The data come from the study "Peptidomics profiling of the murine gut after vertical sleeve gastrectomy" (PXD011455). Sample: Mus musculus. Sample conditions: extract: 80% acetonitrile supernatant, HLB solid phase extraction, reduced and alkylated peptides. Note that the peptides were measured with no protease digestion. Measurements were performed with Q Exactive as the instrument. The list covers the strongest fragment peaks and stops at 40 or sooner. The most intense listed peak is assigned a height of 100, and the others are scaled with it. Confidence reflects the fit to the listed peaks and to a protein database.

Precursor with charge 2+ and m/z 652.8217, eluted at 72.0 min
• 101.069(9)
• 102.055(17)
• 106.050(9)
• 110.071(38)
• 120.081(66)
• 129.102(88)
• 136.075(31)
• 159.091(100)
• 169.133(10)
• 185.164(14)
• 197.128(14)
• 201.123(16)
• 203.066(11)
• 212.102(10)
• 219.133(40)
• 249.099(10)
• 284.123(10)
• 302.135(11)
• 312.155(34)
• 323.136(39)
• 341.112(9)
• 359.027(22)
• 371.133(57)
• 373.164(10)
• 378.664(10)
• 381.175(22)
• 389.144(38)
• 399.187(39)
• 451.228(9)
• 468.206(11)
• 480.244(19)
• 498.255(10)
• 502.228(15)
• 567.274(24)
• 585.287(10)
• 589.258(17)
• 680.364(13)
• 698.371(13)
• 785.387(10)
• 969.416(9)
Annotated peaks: 106.050 (y1), 159.091 (immonium W), 201.123 (y2-H2O), 203.066 (b2), 219.133 (y2), 284.123 (int(VDS-H2O)), 302.135 (int(VDS)), 312.155 (int(PVD)), 371.133 (b3-H2O), 389.144 (b3), 399.187 (int(SPVD)), 498.255 (int(PVDSV)), 502.228 (b4), 589.258 (b5), 698.371 (y7-H2O), 785.387 (b7), 969.416 (b9-H2O)
Best hit: DSWISPVDSVLS
Estimated probability: 99%
Modifications: none
Elemental formula: C58H89N13O21
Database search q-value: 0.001
Protein: Retinoid-inducible serine carboxypeptidase (Scpep1, Q920A5)
Position in protein: 200-211
Protein's organism: Mus musculus
Residues whose order the peaks leave open: D1-S2, P6-V7, D8-V10